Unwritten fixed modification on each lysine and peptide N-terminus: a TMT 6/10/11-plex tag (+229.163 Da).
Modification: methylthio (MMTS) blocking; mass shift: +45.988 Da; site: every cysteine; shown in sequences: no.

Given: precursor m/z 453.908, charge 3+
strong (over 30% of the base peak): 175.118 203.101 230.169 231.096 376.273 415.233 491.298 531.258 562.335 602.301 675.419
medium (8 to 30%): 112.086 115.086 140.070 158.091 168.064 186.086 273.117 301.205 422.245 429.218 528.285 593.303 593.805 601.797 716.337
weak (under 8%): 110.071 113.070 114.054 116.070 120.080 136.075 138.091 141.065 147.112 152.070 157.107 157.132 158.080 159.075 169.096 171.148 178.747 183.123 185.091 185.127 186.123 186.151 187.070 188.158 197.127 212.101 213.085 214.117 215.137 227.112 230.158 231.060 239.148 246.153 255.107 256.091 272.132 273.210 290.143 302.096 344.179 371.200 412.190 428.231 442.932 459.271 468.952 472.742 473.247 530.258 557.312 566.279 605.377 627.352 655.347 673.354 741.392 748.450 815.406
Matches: {"ADDANVVRDR": 0.99}
Modified residues: only the fixed ones; Molecular formula: C52[13C]4H95N18[15N]O20; Share of listed intensity explained: 46%; Precursor neutral mass: 1358.702 Da; Residues the ladder does not order: A4-N5, V7-R8
Annotation: b3 at 531.258 | tag ion at 230.169 | y1 at 175.118 | y7++ at 415.233 | y4-NH3 at 528.285 | b5 at 716.337 | y3-NH3 at 429.218 | b1 at 301.205 | immonium R-NH3 at 112.086 | y1-NH3 at 158.091 | b9++ isotope at 593.805 | b9++ at 593.303 | y2-NH3 at 273.117 | y9++ at 530.258 | y5-NH3 at 627.352 | y2 at 290.143 | a1 at 273.210 | y2-H2O at 272.132 | b6 at 815.406 | int DDA at 302.096 | y6-NH3 at 741.392 | y1-H2O at 157.107 | y8++ at 472.742 | y6-NH3++ at 371.200 | y3-H2O at 428.231

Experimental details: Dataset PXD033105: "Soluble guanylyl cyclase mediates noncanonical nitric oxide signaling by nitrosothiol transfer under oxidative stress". The study's record names Mus musculus and Rattus norvegicus. The peptides come from proteins digested with trypsin. Spectra from Q Exactive HF.